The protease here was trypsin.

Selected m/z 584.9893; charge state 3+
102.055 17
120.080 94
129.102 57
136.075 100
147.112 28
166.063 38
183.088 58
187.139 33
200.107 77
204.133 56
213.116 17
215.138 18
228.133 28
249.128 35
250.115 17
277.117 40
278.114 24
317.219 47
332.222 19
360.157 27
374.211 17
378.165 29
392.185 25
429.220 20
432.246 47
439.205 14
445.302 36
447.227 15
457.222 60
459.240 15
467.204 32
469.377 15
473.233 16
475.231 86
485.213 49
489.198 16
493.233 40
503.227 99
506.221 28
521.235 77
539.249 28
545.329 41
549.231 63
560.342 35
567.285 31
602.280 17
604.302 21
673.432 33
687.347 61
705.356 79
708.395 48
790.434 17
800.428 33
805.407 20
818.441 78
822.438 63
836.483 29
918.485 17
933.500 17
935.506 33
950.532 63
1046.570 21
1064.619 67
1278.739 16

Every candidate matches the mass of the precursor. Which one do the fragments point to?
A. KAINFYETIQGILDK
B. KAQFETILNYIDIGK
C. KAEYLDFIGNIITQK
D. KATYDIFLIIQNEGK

B
b and y ions with a match: 2 for A, 11 for B, 1 for C and 3 for D.

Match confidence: almost certain, 99%
Marked peaks: y1 (147.112) | y2 (204.133) | y3 (317.219) | y4 (432.246) | y5 (545.329) | y6 (708.395) | y7 (822.438) | y8 (935.506) | b5 (604.302) | b6 (705.356) | b7 (818.441) | y1-H2O (129.102) | y7-NH3 (805.407) | y8-NH3 (918.485) | b6-H2O (687.347) | b7-H2O (800.428) | internal FET-H2O (360.157) | internal FET (378.165) | internal YID (392.185) | internal QFET (506.221) | imm(E) (102.055) | imm(F) (120.080) | imm(Y) (136.075)